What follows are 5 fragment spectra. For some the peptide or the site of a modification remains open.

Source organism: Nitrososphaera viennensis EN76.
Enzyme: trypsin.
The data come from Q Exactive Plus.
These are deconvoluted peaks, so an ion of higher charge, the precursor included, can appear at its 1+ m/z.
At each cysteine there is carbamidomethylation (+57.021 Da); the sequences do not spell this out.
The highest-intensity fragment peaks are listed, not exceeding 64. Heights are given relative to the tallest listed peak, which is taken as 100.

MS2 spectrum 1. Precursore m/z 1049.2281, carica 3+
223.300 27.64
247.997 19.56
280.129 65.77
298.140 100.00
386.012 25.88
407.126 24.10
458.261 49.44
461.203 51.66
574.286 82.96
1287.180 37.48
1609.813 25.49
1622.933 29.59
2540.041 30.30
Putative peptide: [Acetyl]-PTGYILVNCTLGSEEKIISEISKLPDVK
Confidence: toss-up, 60%
Annotation: 458.261 y4; 298.140 b3; 461.203 b4; 574.286 b5; 280.129 b3-H2O

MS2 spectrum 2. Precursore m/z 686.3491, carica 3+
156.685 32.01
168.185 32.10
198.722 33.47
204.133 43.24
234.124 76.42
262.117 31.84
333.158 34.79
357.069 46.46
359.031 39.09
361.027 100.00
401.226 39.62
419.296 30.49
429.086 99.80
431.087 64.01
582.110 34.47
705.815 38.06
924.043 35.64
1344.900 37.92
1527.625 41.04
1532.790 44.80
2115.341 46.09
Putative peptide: NFAEVAEYFASIQQALAGK
Confidence: toss-up, 60%
Annotation: 204.133 y2; 262.117 b2; 333.158 b3; 234.124 a2

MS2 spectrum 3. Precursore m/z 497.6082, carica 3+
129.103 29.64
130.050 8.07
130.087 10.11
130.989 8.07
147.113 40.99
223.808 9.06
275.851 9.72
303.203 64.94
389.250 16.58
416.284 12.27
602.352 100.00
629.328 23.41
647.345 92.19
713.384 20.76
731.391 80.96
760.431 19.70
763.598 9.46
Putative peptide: KFIEEIEGELGVK
Confidence: near certain, 99%
Annotation: 147.113 y1; 303.203 y3; 416.284 y4; 602.352 y6; 731.391 y7; 389.250 b3; 647.345 b5; 760.431 b6; 129.103 y1-H2O; 130.087 y1-NH3; 713.384 y7-H2O; 629.328 b5-H2O

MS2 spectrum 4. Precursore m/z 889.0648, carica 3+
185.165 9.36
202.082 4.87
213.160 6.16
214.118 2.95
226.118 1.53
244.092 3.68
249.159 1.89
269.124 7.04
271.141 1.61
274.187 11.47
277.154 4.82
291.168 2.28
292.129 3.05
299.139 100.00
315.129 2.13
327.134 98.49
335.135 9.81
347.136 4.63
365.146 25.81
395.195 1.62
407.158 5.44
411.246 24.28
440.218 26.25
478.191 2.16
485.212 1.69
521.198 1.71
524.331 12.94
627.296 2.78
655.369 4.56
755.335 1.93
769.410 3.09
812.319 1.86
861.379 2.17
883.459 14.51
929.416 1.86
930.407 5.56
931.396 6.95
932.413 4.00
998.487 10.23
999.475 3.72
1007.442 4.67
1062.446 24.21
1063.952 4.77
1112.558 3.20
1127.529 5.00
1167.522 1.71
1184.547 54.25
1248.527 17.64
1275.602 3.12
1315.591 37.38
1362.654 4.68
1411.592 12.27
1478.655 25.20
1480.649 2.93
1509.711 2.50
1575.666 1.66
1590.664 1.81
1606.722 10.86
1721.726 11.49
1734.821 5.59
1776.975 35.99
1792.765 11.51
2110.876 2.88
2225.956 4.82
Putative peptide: YYLVNGYADQYMGEDNNMLHVR
Confidence: near certain, 99%
Annotation: 274.187 y2; 411.246 y3; 524.331 y4; 655.369 y5; 769.410 y6; 883.459 y7; 998.487 y8; 1127.529 y9; 1184.547 y10; 1315.591 y11; 1478.655 y12; 1606.722 y13; 1721.726 y14; 861.379 y14^2; 1792.765 y15; 1063.952 y18^2; 2225.956 y19; 327.134 b2; 440.218 b3; 1167.522 y10-NH3; 299.139 a2; 185.165 LV-CO internal; 213.160 LV internal; 214.118 VN internal; 244.092 DQ internal; 249.159 YL-CO internal; 271.141 VNG internal; 277.154 YL internal; 292.129 QY internal; 315.129 ADQ internal; 335.135 NGY internal; 407.158 DQY internal; 478.191 YADQ internal

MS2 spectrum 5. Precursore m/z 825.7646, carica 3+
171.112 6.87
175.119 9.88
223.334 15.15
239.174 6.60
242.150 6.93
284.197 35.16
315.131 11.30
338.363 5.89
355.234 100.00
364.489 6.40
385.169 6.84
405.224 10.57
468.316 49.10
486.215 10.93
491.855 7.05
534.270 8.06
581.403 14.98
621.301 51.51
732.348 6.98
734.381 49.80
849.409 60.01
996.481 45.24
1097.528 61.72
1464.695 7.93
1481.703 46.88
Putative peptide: GIIAIIQGEVPASETFDLSEVMR
Confidence: near certain, 99%
Annotation: 175.119 y1; 405.224 y3; 534.270 y4; 621.301 y5; 734.381 y6; 849.409 y7; 996.481 y8; 1097.528 y9; 1481.703 y13; 171.112 b2; 284.197 b3; 355.234 b4; 468.316 b5; 581.403 b6; 732.348 y13-H2O^2; 242.150 IQ internal; 315.131 QGE internal; 385.169 PASE internal; 486.215 PASET internal